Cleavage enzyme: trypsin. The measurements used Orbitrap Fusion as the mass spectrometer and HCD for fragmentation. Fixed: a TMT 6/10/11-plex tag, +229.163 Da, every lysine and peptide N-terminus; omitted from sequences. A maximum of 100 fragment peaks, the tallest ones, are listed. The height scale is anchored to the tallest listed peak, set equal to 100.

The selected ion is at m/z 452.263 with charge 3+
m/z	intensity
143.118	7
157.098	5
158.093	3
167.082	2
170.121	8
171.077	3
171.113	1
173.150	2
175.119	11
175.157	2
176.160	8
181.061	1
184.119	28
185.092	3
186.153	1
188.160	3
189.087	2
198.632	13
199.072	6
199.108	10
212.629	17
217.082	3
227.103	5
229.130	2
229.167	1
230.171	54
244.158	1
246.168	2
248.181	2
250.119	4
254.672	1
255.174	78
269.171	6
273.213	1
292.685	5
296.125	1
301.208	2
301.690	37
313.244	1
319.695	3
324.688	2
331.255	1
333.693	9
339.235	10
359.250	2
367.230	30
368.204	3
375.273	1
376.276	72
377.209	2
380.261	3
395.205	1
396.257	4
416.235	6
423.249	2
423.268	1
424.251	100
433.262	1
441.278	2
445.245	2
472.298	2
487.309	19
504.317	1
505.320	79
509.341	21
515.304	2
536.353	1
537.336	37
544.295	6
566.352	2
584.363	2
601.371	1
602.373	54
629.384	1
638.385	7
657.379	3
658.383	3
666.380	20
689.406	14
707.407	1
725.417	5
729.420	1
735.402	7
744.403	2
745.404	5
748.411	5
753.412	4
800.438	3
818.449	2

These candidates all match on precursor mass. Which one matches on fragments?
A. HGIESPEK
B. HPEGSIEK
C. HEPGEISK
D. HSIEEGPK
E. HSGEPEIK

HGIESPEK, candidate A.

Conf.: 99%
Ions assigned: 143.118 (int GI-CO); 157.098 (int SP-CO); 167.082 (int SP-H2O); 171.113 (int GI); 184.119 (b1++); 185.092 (int SP); 189.087 (int ES-CO); 199.072 (int ES-H2O); 199.108 (int PE-CO); 212.629 (b2++); 217.082 (int ES); 227.103 (int PE); 230.171 (whole tag); 244.158 (y2-H2O++); 269.171 (b3++); 292.685 (y3-H2O++); 301.690 (y3++); 324.688 (b4-H2O++); 333.693 (b4++); 339.235 (a1+); 359.250 (y1-NH3+); 367.230 (b1+); 368.204 (b5-H2O++); 376.276 (y1+); 377.209 (b5++); 396.257 (a2+); 424.251 (b2+); 487.309 (y2-H2O+); 505.320 (y2+); 509.341 (a3+); 537.336 (b3+); 584.363 (y3-H2O+); 602.373 (y3+); 638.385 (a4+); 666.380 (b4+); 689.406 (y4+); 725.417 (a5+); 735.402 (b5-H2O+); 753.412 (b5+); 800.438 (y5-H2O+); 818.449 (y5+)